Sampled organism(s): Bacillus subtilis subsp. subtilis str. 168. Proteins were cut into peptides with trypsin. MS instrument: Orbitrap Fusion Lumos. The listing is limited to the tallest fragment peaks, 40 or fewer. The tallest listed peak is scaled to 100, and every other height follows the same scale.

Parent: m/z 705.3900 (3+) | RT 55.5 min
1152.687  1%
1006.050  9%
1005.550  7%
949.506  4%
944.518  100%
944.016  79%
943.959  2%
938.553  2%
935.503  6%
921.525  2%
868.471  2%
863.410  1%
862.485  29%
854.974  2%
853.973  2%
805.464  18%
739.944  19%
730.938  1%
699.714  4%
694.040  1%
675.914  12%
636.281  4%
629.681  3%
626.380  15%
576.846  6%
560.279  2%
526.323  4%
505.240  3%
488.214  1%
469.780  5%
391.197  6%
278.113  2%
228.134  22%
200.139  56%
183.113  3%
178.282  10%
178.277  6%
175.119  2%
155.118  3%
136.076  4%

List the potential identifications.
NIYNMQVVTIPTNRPVVR (prob. 99%)

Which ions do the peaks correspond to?
136.076 -> immonium Y, 175.119 -> y1, 200.139 -> a2, 228.134 -> b2, 278.113 -> internal-YN, 391.197 -> b3, 469.780 -> y8²⁺, 488.214 -> b4-NH3, 505.240 -> b4, 526.323 -> y9²⁺, 576.846 -> y10²⁺, 626.380 -> y11²⁺, 629.681 -> y16³⁺, 636.281 -> b5, 675.914 -> y12²⁺, 699.714 -> parent-NH3³⁺, 730.938 -> y13-H2O²⁺, 739.944 -> y13²⁺, 805.464 -> y14²⁺, 853.973 -> y15-NH3²⁺, 862.485 -> y15²⁺, 863.410 -> b7, 921.525 -> y8-NH3, 935.503 -> y16-NH3²⁺, 938.553 -> y8, 944.016 -> y16²⁺, 944.518 -> y16²⁺ isotope, 1152.687 -> y10